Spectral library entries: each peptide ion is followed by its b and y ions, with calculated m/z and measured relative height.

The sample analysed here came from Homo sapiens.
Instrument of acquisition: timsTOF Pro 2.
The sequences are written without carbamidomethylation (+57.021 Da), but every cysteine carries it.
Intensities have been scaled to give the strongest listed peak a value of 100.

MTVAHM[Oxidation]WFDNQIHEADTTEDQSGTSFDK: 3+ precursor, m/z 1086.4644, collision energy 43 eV
496.24 <44%> y4+
540.26 <81%> b5+
654.31 <42%> y6+
687.30 <46%> b6+
741.34 <61%> y7+
814.36 <45%> b13++
815.84 <100%> y15++
878.88 <65%> b14++
884.37 <47%> y16++
1061.96 <85%> y19++
1113.47 <32%> y10+
1137.48 <10%> b19++
1286.05 <65%> y22++
1302.54 <92%> b22++
1359.57 <16%> y23++
1501.63 <8%> y14+

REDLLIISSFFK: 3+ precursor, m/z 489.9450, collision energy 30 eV
294.18 <27%> y2+
401.18 <54%> b3+
514.26 <46%> b4+
528.28 <44%> y4+
615.31 <34%> y5+
627.35 <100%> b5+
728.40 <17%> y6+
740.43 <35%> b6+
841.48 <22%> y7+

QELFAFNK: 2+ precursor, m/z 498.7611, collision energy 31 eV
258.11 <41%> b2+
261.16 <46%> y2+
371.19 <73%> b3+
408.22 <41%> y3+
479.26 <85%> y4+
626.33 <100%> y5+
736.37 <57%> b6+
739.41 <80%> y6+
868.46 <48%> y7+

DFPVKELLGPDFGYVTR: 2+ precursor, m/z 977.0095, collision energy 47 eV
742.39 <99%> y6+
829.45 <70%> b7+
942.53 <27%> b8+
954.47 <86%> y8+
999.55 <85%> b9+
1011.49 <100%> y9+
1124.57 <53%> y10+
1494.80 <64%> y13+

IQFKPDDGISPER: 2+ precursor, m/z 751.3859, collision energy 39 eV
242.15 <100%> b2+
389.22 <55%> b3+
658.35 <58%> y6+
729.39 <11%> b6+
773.38 <74%> y7+
844.42 <48%> b7+
888.41 <65%> y8+
985.46 <88%> y9+
1113.55 <67%> y10+
1260.62 <41%> y11+

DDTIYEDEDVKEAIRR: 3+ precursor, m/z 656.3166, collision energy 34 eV
231.06 <17%> b2+
332.11 <19%> b3+
436.28 <15%> y7++
608.26 <6%> b5+
615.83 <27%> y10++
680.35 <23%> y11++
761.88 <100%> y12++
772.48 <21%> y6+
818.42 <18%> y13++
868.94 <24%> y14++
871.55 <11%> y7+

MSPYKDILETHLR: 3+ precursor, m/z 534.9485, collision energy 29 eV
562.82 <100%> y9++
607.29 <69%> b5+
644.36 <88%> y10++
655.35 <70%> y5+
692.88 <82%> y11++
736.40 <92%> y12++
768.44 <80%> y6+
835.40 <37%> b7+
881.52 <94%> y7+
996.55 <13%> y8+
1124.64 <41%> y9+
1287.71 <11%> y10+

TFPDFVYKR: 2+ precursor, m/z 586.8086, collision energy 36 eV
466.28 <31%> y3+
565.35 <53%> y4+
608.27 <36%> b5+
712.41 <89%> y5+
827.44 <89%> y6+
924.49 <100%> y7+

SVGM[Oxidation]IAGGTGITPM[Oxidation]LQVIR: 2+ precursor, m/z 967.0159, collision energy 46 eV
387.27 <77%> y3+
504.25 <32%> b5+
575.29 <12%> b6+
790.38 <74%> b9+
960.48 <69%> b11+
973.55 <100%> y8+
1061.53 <62%> b12+
1244.70 <70%> y11+
1358.75 <29%> y13+
1429.78 <28%> y14+
1542.87 <75%> y15+

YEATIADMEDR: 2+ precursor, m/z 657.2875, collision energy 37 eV
293.11 <62%> b2+
364.15 <38%> b3+
419.19 <65%> y3+
465.20 <48%> b4+
550.23 <83%> y4+
665.26 <47%> y5+
736.29 <66%> y6+
849.38 <100%> y7+
950.42 <59%> y8+
1021.46 <96%> y9+
1024.43 <38%> b9+
1150.50 <40%> y10+

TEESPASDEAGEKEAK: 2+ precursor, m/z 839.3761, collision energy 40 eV
218.15 <100%> y2+
861.43 <33%> y8+
1063.49 <62%> y10+
1074.42 <55%> b11+
1231.58 <19%> y12+
1318.61 <21%> y13+
1460.60 <40%> b14+

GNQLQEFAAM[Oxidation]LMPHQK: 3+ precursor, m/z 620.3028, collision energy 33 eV
275.17 <63%> y2+
412.23 <67%> y3+
486.24 <76%> y8++
509.28 <74%> y4+
640.32 <46%> y5+
723.85 <100%> y12++
753.41 <97%> y6+
900.44 <40%> y7+
1042.52 <49%> y9+
1106.49 <46%> b10+

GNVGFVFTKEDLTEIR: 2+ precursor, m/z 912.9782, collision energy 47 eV
288.20 <38%> y2+
328.16 <100%> b4+
417.25 <40%> y3+
475.23 <30%> b5+
574.30 <25%> b6+
631.38 <36%> y5+
746.40 <38%> y6+
822.41 <23%> b8+
875.45 <63%> y7+
1003.54 <30%> y8+
1079.55 <23%> b10+
1104.59 <21%> y9+
1194.58 <23%> b11+
1251.66 <29%> y10+
1307.66 <9%> b12+
1350.73 <5%> y11+
1497.79 <23%> y12+
1554.82 <31%> y13+